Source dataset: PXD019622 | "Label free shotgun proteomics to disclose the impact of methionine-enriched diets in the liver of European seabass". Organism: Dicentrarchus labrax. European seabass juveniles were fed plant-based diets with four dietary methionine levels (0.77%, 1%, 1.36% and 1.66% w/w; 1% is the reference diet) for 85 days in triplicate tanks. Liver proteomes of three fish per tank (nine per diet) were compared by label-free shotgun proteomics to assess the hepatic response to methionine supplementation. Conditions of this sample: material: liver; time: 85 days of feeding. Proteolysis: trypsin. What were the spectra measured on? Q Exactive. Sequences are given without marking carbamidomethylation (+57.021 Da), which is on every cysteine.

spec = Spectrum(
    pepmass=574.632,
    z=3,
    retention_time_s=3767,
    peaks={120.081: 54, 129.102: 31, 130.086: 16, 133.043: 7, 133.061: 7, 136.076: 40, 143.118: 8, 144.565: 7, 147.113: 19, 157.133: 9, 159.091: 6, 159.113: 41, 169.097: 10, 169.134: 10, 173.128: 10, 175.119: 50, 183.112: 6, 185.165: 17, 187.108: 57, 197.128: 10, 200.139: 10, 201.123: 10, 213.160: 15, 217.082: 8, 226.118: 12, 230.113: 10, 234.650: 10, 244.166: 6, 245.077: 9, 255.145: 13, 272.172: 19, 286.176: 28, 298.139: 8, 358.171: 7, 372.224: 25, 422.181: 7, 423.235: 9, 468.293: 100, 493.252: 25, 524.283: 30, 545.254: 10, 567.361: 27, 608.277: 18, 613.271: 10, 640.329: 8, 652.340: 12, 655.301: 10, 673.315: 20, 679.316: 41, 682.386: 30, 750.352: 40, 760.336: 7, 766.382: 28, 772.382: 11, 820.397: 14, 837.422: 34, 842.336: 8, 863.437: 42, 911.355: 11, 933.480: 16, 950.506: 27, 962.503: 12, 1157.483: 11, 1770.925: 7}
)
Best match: VSETQQVLANQTTFR (0.99)
Modifications: none
Molecular formula: C73H120N22O26
Intensity explained: 36%
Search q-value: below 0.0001
Organism: Dicentrarchus labrax
Observed mass: 1720.874 Da
Order not shown by the fragments: V1-S2, E3-Q5, T13-F14
Fragment annotation:
y1	175.119
y3	423.235
y4	524.283
y5	652.340
y6	766.382
y7	837.422
y8	950.506
b2	187.108
b5	545.254
b6	673.315
b7	772.382
y7-NH3	820.397
y8-NH3	933.480
b2-H2O	169.097
b3-H2O	298.139
b6-H2O	655.301
a2	159.113
internal-TQQ	358.171
F immonium	120.081